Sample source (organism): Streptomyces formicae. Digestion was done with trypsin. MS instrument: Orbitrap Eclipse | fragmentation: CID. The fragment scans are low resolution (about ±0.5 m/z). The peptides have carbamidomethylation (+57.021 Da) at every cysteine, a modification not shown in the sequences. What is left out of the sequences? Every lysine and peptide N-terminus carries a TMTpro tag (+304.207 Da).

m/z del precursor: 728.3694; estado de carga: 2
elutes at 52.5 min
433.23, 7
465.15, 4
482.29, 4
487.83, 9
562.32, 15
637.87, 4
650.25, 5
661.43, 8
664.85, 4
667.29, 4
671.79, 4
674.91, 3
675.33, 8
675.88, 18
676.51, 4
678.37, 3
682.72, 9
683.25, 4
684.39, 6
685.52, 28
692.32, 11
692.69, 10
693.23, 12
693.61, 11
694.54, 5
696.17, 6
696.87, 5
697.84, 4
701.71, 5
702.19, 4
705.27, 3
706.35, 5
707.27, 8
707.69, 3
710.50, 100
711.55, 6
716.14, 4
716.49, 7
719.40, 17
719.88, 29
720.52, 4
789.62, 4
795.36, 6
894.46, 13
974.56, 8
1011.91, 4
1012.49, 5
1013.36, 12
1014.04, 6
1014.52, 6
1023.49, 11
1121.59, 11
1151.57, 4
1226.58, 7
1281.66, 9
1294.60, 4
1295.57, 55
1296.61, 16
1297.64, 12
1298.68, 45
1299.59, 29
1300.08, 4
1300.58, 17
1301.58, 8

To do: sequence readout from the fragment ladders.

The precursor has m/z 728.3694 and charge 2+, which gives a neutral mass of 1454.724 Da.

y ladder (C-terminus first), start = water + proton (19.018):
y? 482.29: +463.27 = a gap that this step does not resolve
y? 667.29: +185.00 = a gap consistent with A + N, or G + Q
y? 795.36: +128.07 = Q
y? 894.46: +99.10 = V
y? 1023.49: +129.03 = E
Interval from the last y ion to the full peptide (MH+): 432.24 = Q with the terminal +304.21

b ions in order from the N-terminus, measured from a proton (1.007):
b1 433.23: +432.22 = Q with the terminal +304.21
b2 562.32: +129.09 = E
b3 661.43: +99.11 = V
b4 789.62: +128.19 = Q
b6 974.56: +184.94 = a gap consistent with A + N, or G + Q
b7 1121.59: +147.03 = F
b8 1281.66: +160.07 = C(+57.02)
Beyond the last b ion, up to the whole peptide (MH+, less water): 156.06 = R

That gives QEVQ{184.94}FCR; these steps do not settle the rest.

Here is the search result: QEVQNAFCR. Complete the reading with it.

184.94 Da is NA, whose residues add up to 185.080.
Peptide mass: 1454.726 Da (calculated).

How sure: confident, 99%
Peak identities:
| m/z | ion |
|---|---|
| 433.23 | b(1) |
| 465.15 | y(3)-NH3 |
| 482.29 | y(3) |
| 562.32 | b(2) |
| 650.25 | y(5)-NH3 |
| 661.43 | b(3) |
| 667.29 | y(5) |
| 719.40 | prec-H2O^2 |
| 789.62 | b(4) |
| 795.36 | y(6) |
| 894.46 | y(7) |
| 974.56 | b(6) |
| 1023.49 | y(8) |
| 1121.59 | b(7) |
| 1281.66 | b(8) |